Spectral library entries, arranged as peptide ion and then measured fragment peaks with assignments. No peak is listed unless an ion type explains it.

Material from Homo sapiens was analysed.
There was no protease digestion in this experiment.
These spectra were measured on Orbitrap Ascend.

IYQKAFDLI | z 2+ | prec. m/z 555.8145
120.081	32 (imm F)
132.102	20 (y1)
136.076	66 (imm Y)
245.187	11 (y2)
249.160	66 (a2)
277.155	26 (b2)
405.214	11 (b3)
706.418	11 (y6)
751.409	14 (b6)
817.449	36 (y7-NH3)
834.468	40 (y7)
866.443	100 (b7)
979.524	39 (b8)
997.537	24 (y8)
P(correct): 99%

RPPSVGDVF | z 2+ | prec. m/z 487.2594
120.081	26 (imm F)
166.086	21 (y1)
185.092	1 (int PS)
187.108	1 (int SV)
254.163	2 (b2)
265.156	1 (y2)
404.721	2 (b8++)
438.246	2 (b4)
537.316	4 (b5)
553.265	2 (int PPSVGD)
594.335	2 (b6)
691.361	2 (b7-H2O)
692.341	2 (b7-NH3)
709.363	100 (b7)
808.432	40 (b8)
P(correct): 99%